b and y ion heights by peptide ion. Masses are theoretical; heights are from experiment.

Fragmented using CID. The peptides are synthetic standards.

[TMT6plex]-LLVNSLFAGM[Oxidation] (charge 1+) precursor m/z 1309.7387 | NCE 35
(456.3383, 8) = b2+
(555.4067, 15) = b3+
(641.2963, 2) = y6+
(669.4497, 16) = b4+
(755.3392, 1) = y7+
(756.4817, 22) = b5+
(854.4077, 1) = y8+
(869.5658, 49) = b6+
(967.4918, 2) = y9+
(1016.6342, 82) = b7+
(1087.6713, 100) = b8+
(1144.6927, 44) = b9+

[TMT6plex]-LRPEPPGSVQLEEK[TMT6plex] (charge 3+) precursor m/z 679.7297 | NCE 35
(250.1813, 2) = b2++
(298.7077, 4) = b3++
(343.2543, 3) = b1+
(363.2290, 2) = b4++
(376.2757, 39) = y1+
(487.7896, 10) = y6++
(559.8163, 3) = y8++
(596.4081, 2) = b3+
(634.3609, 100) = y3+
(645.8720, 2) = b10++
(656.8691, 32) = y10++
(702.4141, 48) = b11++
(725.4507, 35) = b4+
(747.4450, 78) = y4+
(766.9354, 41) = b12++
(769.9168, 2) = y12++
(822.5035, 4) = b5+
(847.9673, 5) = y13++
(875.5035, 28) = y5+
(974.5720, 4) = y6+
(976.5778, 5) = b7+
(1061.6040, 2) = y7+
(1063.6097, 11) = b8+
(1118.6255, 3) = y8+
(1162.6782, 20) = b9+
(1215.6782, 2) = y9+
(1290.7367, 7) = b10+
(1312.7310, 18) = y10+
(1403.8208, 1) = b11+

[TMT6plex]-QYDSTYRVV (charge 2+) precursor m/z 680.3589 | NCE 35
(358.2288, 10) = b1+
(373.2558, 1) = y3+
(521.2921, 6) = b2+
(536.3191, 3) = y4+
(572.2852, 52) = b7++
(621.8195, 12) = b8++
(636.3190, 100) = b3+
(637.3668, 5) = y5+
(723.3511, 5) = b4+
(724.3988, 99) = y6+
(824.3987, 14) = b5+
(839.4258, 7) = y7+
(987.4621, 6) = b6+
(1002.4891, 17) = y8+

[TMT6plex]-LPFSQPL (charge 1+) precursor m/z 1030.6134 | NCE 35
(343.2543, 9) = b1+
(587.3754, 7) = b3+
(674.4075, 15) = b4+
(688.3665, 35) = y6+
(802.4661, 100) = b5+
(899.5188, 4) = b6+

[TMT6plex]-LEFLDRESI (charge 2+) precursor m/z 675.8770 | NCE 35
(343.2543, 5) = b1+
(472.2969, 10) = b2+
(502.2923, 10) = b6++
(504.2776, 29) = y4+
(504.7535, 2) = y8++
(566.8137, 10) = b7++
(610.3297, 11) = b8++
(619.3046, 100) = y5+
(732.3887, 11) = y6+
(847.4763, 38) = b5+
(879.4570, 13) = y7+
(1008.4996, 9) = y8+

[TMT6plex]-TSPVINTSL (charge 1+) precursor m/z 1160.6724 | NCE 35
(331.2179, 4) = b1+
(418.2499, 27) = b2+
(515.3027, 3) = b3+
(547.3086, 2) = y5+
(614.3711, 92) = b4+
(727.4551, 100) = b5+
(743.4298, 17) = y7+
(830.4618, 11) = y8+
(841.4981, 87) = b6+
(942.5458, 65) = b7+
(1029.5778, 56) = b8+

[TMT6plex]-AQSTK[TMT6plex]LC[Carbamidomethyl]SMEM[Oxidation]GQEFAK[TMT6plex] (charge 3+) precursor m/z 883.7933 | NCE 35
(376.2757, 9) = y1+
(447.3128, 9) = y2+
(594.3813, 14) = y3+
(624.3627, 9) = b7++
(667.8788, 5) = b8++
(723.4238, 9) = y4+
(733.3990, 9) = b9++
(797.9203, 18) = b10++
(851.4824, 100) = y5+
(908.5039, 9) = y6+
(963.9780, 9) = b13++
(1028.4993, 14) = b14++
(1055.5393, 5) = y7+
(1102.0336, 9) = b15++
(1137.5521, 9) = b16++
(1247.7183, 14) = b7+

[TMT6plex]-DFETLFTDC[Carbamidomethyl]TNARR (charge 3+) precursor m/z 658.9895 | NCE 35
(309.1775, 2) = y5++
(331.2201, 1) = y2+
(345.1971, 7) = b1+
(389.1928, 100) = y6++
(402.2572, 1) = y3+
(446.7063, 3) = y7++
(492.2656, 5) = b2+
(497.2302, 3) = y8++
(516.3001, 1) = y4+
(570.7643, 2) = y9++
(617.3478, 3) = y5+
(621.3082, 24) = b3+
(627.3064, 7) = y10++
(677.8303, 11) = y11++
(722.3558, 25) = b4+
(742.3516, 4) = y12++
(777.3784, 6) = y6+
(815.8857, 32) = y13++
(835.4399, 33) = b5+
(892.4054, 5) = y7+
(900.9249, 45) = b13++
(982.5083, 10) = b6+
(993.4531, 1) = y8+
(1083.5560, 3) = b7+
(1198.5829, 29) = b8+

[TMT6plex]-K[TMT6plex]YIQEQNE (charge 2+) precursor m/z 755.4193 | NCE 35
(262.1034, 2) = y2+
(390.1619, 1) = y3+
(496.3207, 21) = b4++
(560.8420, 44) = b5++
(587.4281, 16) = b1+
(624.8713, 70) = b6++
(647.2631, 3) = y5+
(681.8927, 100) = b7++
(863.5755, 16) = b3+
(923.4105, 2) = y7+
(991.6341, 14) = b4+
(1120.6766, 13) = b5+
(1248.7352, 5) = b6+

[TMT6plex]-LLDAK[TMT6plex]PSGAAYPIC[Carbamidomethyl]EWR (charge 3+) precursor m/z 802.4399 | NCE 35
(343.2543, 8) = b1+
(361.1983, 18) = y2+
(430.7078, 4) = y6++
(456.3383, 6) = b2+
(490.2408, 2) = y3+
(500.3338, 26) = b5++
(571.3653, 51) = b3+
(583.2766, 2) = y9++
(592.3762, 7) = b7++
(611.7873, 3) = y10++
(620.8869, 2) = b8++
(642.4024, 9) = b4+
(650.2715, 5) = y4+
(655.3033, 4) = y11++
(656.4055, 20) = b9++
(691.9240, 27) = b10++
(703.8297, 2) = y12++
(763.3556, 6) = y5+
(773.4557, 40) = b11++
(821.9821, 4) = b12++
(860.4083, 19) = y6+
(878.5241, 9) = b13++
(882.4587, 5) = y13++
(917.9772, 100) = y14++
(958.5394, 8) = b14++
(975.4907, 17) = y15++
(999.6603, 6) = b5+
(1023.4717, 39) = y7+
(1032.0327, 12) = y16++
(1094.5088, 8) = y8+
(1116.1003, 12) = b16++
(1165.5459, 3) = y9+
(1222.5674, 4) = y10+
(1382.8408, 2) = b10+
(1406.6521, 23) = y12+
(1545.9041, 5) = b11+

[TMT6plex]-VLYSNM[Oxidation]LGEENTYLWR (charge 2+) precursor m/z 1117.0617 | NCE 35
(329.2386, 21) = b1+
(361.1983, 15) = y2+
(442.3227, 58) = b2+
(474.2823, 18) = y3+
(555.7643, 6) = y8++
(605.3860, 70) = b3+
(637.3456, 27) = y4+
(692.4180, 39) = b4+
(738.3933, 30) = y5+
(806.4610, 55) = b5+
(852.4363, 70) = y6+
(952.9460, 6) = y15++
(953.4964, 33) = b6+
(981.4789, 76) = y7+
(1066.5804, 58) = b7+
(1110.5215, 6) = y8+
(1123.6019, 6) = b8+
(1167.5430, 100) = y9+
(1252.6445, 36) = b9+
(1280.6270, 64) = y10+
(1381.6871, 42) = b10+
(1427.6624, 18) = y11+
(1495.7300, 18) = b11+
(1541.7053, 24) = y12+
(1596.7777, 15) = b12+
(1628.7373, 70) = y13+
(1759.8411, 21) = b13+
(1791.8007, 52) = y14+
(1872.9250, 18) = b14+
(1904.8848, 58) = y15+

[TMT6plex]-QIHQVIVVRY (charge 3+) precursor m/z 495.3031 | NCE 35
(182.0812, 1) = y1+
(304.6895, 19) = b3++
(325.2052, 1) = y5++
(338.1823, 3) = y2+
(358.2288, 5) = b1+
(368.7188, 100) = b4++
(418.2530, 52) = b5++
(437.2507, 11) = y3+
(438.7687, 4) = y7++
(471.3128, 18) = b2+
(474.7950, 15) = b6++
(507.2982, 1) = y8++
(524.3292, 5) = b7++
(536.3191, 27) = y4+
(608.3718, 43) = b3+
(649.4032, 62) = y5+
(651.9140, 4) = b9++
(736.4304, 1) = b4+
(748.4716, 37) = y6+
(876.5302, 11) = y7+

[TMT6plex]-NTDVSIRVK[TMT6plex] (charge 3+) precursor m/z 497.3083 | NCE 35
(372.7683, 2) = y4++
(376.2757, 5) = y1+
(465.8185, 100) = y6++
(475.3441, 5) = y2+
(508.2903, 3) = b7++
(557.8245, 1) = b8++
(560.2878, 38) = b3+
(631.4453, 2) = y3+
(659.3562, 3) = b4+
(746.3882, 2) = b5+